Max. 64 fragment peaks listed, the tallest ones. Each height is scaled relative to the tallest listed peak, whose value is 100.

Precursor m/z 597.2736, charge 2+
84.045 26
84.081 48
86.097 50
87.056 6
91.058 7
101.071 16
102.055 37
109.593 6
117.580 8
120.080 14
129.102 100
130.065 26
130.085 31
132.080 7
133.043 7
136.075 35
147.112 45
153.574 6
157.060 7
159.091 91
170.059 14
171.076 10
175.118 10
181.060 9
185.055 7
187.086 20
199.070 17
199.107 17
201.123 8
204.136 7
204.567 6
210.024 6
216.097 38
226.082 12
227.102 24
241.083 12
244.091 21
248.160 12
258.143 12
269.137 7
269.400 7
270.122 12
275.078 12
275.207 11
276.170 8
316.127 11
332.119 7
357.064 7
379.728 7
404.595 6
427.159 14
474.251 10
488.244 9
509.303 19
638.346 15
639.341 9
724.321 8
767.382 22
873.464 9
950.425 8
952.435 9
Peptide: (pyro)-QEWEESFKK
Confidence: firm
PTMs: cyclisation to pyroglutamate on the N-terminus; Elemental formula: C55H76N12O18; Monoisotopic mass: 1192.5401 Da; Precursor error: -6.2 ppm; Bond coverage: 6 of 8; Protein: Glutamate--tRNA ligase (gltX, A0A0K2GIC9); Precursor neutral mass: 1192.533 Da
Peak annotations:
84.045 26 a1
84.081 48 imm. K-NH3
86.097 50 ?
87.056 6 ?
91.058 7 ?
101.071 16 imm. Q
102.055 37 imm. E
109.593 6 ?
117.580 8 ?
120.080 14 imm. F
129.102 100 y1-H2O
130.065 26 ?
130.085 31 y1-NH3
132.080 7 ?
133.043 7 ?
136.075 35 ?
147.112 45 y1
153.574 6 ?
157.060 7 ?
159.091 91 imm. W
170.059 14 ?
171.076 10 ?
175.118 10 ?
181.060 9 ?
185.055 7 ?
187.086 20 ?
199.070 17 ?
199.107 17 ?
201.123 8 ?
204.136 7 ?
204.567 6 ?
210.024 6 ?
216.097 38 ?
226.082 12 ?
227.102 24 ?
241.083 12 b2
244.091 21 ?
248.160 12 ?
258.143 12 ?
269.137 7 ?
269.400 7 ?
270.122 12 ?
275.078 12 ?
275.207 11 y2
276.170 8 ?
316.127 11 ?
332.119 7 ?
357.064 7 ?
379.728 7 ?
404.595 6 ?
427.159 14 b3
474.251 10 ?
488.244 9 ?
509.303 19 y4
638.346 15 y5
639.341 9 ?
724.321 8 ?
767.382 22 y6
873.464 9 ?
950.425 8 ?
952.435 9 ?

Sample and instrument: Sampled organism(s): Nitrospira moscoviensis. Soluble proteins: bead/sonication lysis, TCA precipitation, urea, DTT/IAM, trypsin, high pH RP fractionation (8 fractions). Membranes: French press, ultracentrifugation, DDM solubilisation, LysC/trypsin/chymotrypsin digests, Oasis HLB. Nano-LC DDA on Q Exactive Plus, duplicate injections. Sample details: run type: fraction series; strain: M-1; genome: NZ_CP011801.1; material: cells; medium: NOB mineral salts medium with nitrite; setting: membrane bioreactor, steady state; extract: soluble protein fraction, high pH reversed-phase fractionated; fraction: high pH fraction 2. The proteins underwent trypsin digestion.